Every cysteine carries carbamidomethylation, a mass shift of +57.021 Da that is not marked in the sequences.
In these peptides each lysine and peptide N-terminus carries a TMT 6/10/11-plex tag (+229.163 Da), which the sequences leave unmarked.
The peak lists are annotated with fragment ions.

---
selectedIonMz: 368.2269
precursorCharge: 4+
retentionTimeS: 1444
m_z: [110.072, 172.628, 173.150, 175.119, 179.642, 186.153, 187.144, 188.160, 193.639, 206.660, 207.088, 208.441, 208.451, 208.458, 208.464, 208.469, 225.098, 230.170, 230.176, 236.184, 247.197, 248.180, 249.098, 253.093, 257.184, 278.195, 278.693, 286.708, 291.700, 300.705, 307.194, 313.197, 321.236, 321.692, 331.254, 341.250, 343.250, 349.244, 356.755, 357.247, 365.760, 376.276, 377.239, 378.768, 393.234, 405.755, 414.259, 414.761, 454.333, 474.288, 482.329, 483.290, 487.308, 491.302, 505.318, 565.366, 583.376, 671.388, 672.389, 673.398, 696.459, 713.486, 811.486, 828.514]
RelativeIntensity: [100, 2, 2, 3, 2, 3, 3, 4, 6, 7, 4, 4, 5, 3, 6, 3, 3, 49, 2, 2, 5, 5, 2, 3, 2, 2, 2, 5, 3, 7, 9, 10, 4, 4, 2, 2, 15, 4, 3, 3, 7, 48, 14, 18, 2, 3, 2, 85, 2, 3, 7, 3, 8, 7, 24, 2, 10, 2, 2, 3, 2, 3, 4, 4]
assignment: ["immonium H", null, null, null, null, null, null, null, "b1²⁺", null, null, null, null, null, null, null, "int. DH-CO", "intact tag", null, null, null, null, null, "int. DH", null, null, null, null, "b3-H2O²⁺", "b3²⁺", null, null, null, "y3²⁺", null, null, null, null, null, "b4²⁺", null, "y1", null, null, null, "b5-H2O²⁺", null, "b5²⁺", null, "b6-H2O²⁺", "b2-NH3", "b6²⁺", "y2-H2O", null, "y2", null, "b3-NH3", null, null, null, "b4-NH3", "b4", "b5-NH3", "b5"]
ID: RLTLDHEK - 0.99
PTMs: only the fixed ones | Elemental formula: C59[13C]8H114N16[15N]2O18 | Calculated mass: 1468.8768 Da | Share of listed intensity explained: 67% | From protein: U3 small nucleolar ribonucleoprotein protein MPP10 (MPHOSPH10, O00566) | Position in protein: 457-464 | Taxon: Homo sapiens | Observed mass: 1468.878 Da | Order taken from the database: L2-T3

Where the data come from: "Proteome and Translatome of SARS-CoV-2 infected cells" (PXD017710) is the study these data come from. Organism(s): Homo sapiens. The sample: run type: fraction series; material: cells; fraction: 5. Enzyme used for proteolysis: trypsin. MS/MS on Q Exactive HF, fragmentation by HCD.